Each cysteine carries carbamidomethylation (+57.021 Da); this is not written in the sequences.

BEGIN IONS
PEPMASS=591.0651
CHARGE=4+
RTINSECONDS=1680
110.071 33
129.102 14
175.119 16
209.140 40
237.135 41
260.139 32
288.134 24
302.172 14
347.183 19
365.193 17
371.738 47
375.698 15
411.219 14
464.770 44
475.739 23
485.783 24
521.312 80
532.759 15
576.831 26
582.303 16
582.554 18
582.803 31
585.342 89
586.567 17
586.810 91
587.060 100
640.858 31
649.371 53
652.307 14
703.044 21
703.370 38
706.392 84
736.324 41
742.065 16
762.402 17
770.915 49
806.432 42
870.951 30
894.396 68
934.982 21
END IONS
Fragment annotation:
* 175.12 = y(1) +R
* 371.74 = y(7)++
* 464.77 = y(9)++ +AD
* 521.31 = y(10)++ +L
* 585.34 = y(11)++ +Q
* 649.37 = y(12)++ +Q
* 706.39 = y(13)++ +N
* 770.92 = y(14)++ +E
* 806.43 = y(15)++ +A
* 870.95 = y(16)++ +E
* 934.98 = y(17)++ +Q
* 742.07 = y(20)+++ +VQK
* 237.14 = b(2) +HV
* 365.19 = b(3) +Q
* 375.70 = b(6)++ +KQE
* 411.22 = b(7)++ +A
* 475.74 = b(8)++ +E
* 532.76 = b(9)++ +N
* 576.83 = y(11)-NH3++
* 640.86 = y(12)-NH3++
* 762.40 = y(14)-NH3++
* 347.18 = b(3)-H2O
* 302.17 = b(5)-H2O++
* 652.31 = b(11)-NH3++
* 209.14 = a(2)
* 586.57 = prec-H2O++++
* 586.81 = prec-NH3++++
* 110.07 = imm H
* 587.06 = prec-NH3++++ iso1
Proposed peptide: HVQKQEAENQQLADAVLAGRR
Reliability: high
Error: +0.2 ppm
Intensity explained: 77%
Cleavages seen: 14 of 20
Measured neutral mass: 2360.231 Da

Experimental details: Experimental condition: run type: standard. These are HCD spectra. The sample consists of synthetic peptides.